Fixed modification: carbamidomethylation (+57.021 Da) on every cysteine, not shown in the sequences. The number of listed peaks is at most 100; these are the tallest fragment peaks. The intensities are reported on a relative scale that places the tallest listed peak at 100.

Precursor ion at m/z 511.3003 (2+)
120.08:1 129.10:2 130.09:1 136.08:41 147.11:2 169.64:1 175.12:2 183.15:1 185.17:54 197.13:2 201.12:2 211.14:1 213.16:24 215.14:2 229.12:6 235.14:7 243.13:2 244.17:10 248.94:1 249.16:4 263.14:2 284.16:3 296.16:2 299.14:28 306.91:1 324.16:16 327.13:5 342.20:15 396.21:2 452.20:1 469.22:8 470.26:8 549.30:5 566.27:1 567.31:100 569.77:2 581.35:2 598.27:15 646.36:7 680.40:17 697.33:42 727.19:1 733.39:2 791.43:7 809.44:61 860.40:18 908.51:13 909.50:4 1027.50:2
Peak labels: y1 147.11, y2 244.17, y4 470.26, y5 567.31, y5²⁺ 284.16, y6 680.40, y7 809.44, y8 908.51, b2 213.16, b3 342.20, y1-H2O 129.10, y1-NH3 130.09, y5-H2O 549.30, y7-H2O 791.43, a2 185.17, LP-CO internal 183.15, VE-CO internal 201.12, LP internal 211.14, EL-CO internal 215.14, VE internal 229.12, EL internal 243.13, PPE internal 324.16
Call: IVELPPEPK
Estimated confidence: 0.99
PTMs: none
Monoisotopic mass: 1020.5855 Da
Cleavages seen: 7 of 8
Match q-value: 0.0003
Measured neutral mass: 1020.586 Da
Order not fixed by the main ion series: P6-E7

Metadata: The study's record names Spodoptera frugiperda and Trichoplusia ni. Recorded for this sample: strain: High Five; material: cells; extract: tryptic peptides, high pH reversed-phase prefractionated; method: MaxQuant Andromeda peak list, HCD FTMS. Cleaved with trypsin. The software merged each recognised isotope cluster into one peak at charge 1.